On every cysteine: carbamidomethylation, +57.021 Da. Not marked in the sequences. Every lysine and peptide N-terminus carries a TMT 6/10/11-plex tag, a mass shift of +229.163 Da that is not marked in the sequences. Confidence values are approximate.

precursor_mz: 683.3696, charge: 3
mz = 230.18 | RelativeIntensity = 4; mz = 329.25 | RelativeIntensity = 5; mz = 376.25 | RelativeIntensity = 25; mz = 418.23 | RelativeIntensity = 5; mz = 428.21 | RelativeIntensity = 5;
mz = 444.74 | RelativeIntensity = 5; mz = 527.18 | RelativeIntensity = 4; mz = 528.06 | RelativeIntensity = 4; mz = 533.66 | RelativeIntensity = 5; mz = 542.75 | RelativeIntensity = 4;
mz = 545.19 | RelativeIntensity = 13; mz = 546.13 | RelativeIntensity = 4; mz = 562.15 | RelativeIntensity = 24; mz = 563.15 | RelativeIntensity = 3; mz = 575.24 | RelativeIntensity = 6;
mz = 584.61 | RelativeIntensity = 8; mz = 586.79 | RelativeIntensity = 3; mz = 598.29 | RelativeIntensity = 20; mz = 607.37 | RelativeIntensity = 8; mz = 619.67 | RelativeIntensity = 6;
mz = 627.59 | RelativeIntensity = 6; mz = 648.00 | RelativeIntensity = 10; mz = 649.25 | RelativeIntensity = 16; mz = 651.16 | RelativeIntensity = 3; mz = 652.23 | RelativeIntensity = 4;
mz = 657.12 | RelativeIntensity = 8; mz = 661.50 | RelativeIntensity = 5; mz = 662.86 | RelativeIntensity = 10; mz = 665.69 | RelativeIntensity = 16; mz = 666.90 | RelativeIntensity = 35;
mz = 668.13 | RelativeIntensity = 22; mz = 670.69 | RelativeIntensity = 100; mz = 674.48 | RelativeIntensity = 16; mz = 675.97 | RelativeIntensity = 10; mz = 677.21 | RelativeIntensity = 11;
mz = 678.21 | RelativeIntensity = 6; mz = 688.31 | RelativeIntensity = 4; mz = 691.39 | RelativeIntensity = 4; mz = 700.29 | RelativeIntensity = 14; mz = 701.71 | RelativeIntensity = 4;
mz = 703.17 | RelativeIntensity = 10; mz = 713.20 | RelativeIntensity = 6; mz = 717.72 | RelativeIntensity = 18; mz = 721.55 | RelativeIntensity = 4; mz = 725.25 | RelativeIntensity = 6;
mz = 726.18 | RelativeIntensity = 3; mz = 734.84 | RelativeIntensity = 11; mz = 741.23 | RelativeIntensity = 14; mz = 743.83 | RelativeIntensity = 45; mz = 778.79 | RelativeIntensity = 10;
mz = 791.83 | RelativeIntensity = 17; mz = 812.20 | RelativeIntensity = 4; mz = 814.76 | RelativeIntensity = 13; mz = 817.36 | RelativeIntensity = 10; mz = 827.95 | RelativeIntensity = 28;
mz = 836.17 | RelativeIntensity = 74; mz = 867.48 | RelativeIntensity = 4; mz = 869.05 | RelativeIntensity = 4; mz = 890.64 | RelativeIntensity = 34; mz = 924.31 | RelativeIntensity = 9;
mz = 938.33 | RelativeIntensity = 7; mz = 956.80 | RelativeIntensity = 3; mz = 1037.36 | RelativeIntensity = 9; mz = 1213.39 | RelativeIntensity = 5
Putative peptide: LQNQVNGTEWSWK 0.90
Formula: C87[13C]8H144N22[15N]2O26
Calculated mass: 2047.0893 Da
Share of listed intensity explained: 30%
Bond coverage: 7 of 12
Taxon: Mus musculus
Residues whose order the peaks leave open: L1-Q4, N6-T8
Assignments: 376.25 y1 | 418.23 y4++ | 542.75 b8++ | 545.19 y2-NH3 | 546.13 y2-NH3 isotope | 562.15 y2 or y7++ | 598.29 b9-H2O++ | 607.37 b9++ | 649.25 y3 | 691.39 b10-H2O++ | 700.29 b10++ | 713.20 b4 | 734.84 b11-H2O++ | 743.83 b11++ | 812.20 b5 | 817.36 y4-H2O | 827.95 b12-H2O++ | 1213.39 b9

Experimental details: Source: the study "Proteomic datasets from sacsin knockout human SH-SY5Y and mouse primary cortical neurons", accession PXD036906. The sample comes from Mus musculus. The protein sample was treated with trypsin for digestion. Peptides were fragmented with CID. Fragments were measured at unit resolution, so match them within 0.5 m/z.